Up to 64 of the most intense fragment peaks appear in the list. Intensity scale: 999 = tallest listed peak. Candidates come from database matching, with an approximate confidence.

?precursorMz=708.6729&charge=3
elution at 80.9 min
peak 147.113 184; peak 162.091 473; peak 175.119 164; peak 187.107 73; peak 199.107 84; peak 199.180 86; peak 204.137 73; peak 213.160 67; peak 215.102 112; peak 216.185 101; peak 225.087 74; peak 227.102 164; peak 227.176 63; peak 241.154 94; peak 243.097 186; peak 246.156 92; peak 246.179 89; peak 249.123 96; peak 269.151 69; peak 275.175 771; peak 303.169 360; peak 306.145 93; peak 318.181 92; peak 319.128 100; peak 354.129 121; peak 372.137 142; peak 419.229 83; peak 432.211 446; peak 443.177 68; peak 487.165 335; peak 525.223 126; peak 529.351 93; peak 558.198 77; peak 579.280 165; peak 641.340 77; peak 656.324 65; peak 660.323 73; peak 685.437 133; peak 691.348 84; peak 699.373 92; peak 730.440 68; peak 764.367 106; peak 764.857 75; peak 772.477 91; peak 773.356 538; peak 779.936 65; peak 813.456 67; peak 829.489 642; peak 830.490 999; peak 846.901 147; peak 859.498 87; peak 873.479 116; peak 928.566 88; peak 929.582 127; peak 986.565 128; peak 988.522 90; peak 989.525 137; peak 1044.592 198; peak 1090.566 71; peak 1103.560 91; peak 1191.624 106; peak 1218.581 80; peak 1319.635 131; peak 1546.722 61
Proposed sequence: [+26.0157]-IYEFPETDDEEENKLVK
Confidence in the match: high, 85%
PTMs: an acetaldehyde adduct on the N-terminus
Calculated mass: 2122.9946 Da
Error: +1.0 ppm
Share of listed intensity explained: 35%
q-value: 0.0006
From protein: Septin-7 (Septin7, O55131)
Protein's organism: Mus musculus
Precursor neutral mass: 2122.997 Da
Residues whose order the peaks leave open: I1-Y2, P5-E6, E12-L15
Fragment ions: 147.11: y1 | 246.18: y2 | 275.18: a2 | 303.17: b2 | 432.21: b3 | 443.18: int(PETD) | 579.28: b4 | 660.32: y11++ | 730.44: y6 | 764.37: y13-H2O++ | 764.86: y13-NH3++ | 773.36: y13++ | 846.90: y14++ | 859.50: y7 | 988.52: y8 | 1103.56: y9 | 1218.58: y10 | 1319.64: y11

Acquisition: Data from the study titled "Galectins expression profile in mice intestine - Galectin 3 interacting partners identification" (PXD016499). Organism: Mus musculus. Conditions of this sample: strain: C57BL/6; material: jejunum enterocytes. Digestion enzyme: trypsin. The experiment used HCD for fragmentation.